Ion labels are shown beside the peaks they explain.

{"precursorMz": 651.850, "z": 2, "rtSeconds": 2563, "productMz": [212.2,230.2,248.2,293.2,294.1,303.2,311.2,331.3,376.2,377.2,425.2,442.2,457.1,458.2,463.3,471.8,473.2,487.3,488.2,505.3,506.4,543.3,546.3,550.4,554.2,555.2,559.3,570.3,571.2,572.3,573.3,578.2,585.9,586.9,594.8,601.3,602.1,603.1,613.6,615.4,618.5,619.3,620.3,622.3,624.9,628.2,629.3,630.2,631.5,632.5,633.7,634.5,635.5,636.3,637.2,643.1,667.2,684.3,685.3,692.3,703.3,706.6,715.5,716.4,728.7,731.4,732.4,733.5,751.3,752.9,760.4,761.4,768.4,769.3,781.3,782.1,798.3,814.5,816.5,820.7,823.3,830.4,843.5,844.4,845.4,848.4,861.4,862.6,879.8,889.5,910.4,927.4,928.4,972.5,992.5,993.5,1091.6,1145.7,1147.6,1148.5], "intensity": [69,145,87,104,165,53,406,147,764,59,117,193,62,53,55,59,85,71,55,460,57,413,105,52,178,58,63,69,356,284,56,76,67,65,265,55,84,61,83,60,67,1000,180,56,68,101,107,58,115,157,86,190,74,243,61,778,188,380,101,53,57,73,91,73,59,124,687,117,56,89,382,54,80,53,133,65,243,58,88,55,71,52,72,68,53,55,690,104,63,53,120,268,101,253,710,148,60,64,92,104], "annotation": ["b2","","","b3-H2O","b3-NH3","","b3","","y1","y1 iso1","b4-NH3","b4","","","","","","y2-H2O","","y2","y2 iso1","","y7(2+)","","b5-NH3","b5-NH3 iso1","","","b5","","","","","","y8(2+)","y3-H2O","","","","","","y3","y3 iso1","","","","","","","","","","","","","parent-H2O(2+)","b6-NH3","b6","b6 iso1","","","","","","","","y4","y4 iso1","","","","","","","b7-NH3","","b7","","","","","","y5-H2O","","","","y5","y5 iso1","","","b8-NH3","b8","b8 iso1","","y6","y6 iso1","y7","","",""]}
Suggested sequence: NPVMELNEK[+229.1629] (99%)
PTMs: a TMT 6/10/11-plex tag on K9
Calculated monoisotopic mass: 1301.6852 Da
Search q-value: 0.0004

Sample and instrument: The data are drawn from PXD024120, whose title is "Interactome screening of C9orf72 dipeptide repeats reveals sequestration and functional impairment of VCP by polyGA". Sample source (organism): Homo sapiens. Digest: trypsin. The mass spectrometer used was Orbitrap Fusion Lumos, with CID as the fragmentation method. Expect fragment mass errors of up to 0.5 m/z.